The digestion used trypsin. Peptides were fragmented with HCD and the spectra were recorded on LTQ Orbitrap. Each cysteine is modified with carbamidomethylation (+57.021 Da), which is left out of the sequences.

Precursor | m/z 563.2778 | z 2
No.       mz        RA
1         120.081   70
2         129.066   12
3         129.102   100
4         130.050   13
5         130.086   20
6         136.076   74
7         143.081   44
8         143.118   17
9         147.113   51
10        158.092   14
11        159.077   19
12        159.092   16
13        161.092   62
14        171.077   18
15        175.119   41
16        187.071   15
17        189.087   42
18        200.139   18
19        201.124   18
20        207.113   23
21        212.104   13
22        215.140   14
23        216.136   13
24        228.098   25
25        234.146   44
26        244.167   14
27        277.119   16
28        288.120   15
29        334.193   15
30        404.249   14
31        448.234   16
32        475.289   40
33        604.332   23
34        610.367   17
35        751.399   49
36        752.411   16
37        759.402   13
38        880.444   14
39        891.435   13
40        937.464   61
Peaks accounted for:
immonium F	120.081
internal AG	129.066
y1-H2O	129.102
y1-NH3	130.086
y1	147.113
internal TG	159.077
a2	161.092
b2-H2O	171.077
internal GE	187.071
b2	189.087
internal IS	201.124
y2-H2O	216.136
b3-H2O	228.098
y2	234.146
internal EF	277.119
internal TGE	288.120
y4	404.249
y5	475.289
y6	604.332
y7	751.399
y8	880.444
y9	937.464
Ranked matches:
* STGEFEAGISK (99%)
Formula: C48H76N12O19
Matched intensity: 65%
Cleavages seen: 8 of 10
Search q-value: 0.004
Observed mass: 1124.541 Da
Specificity: one end was not made by the enzyme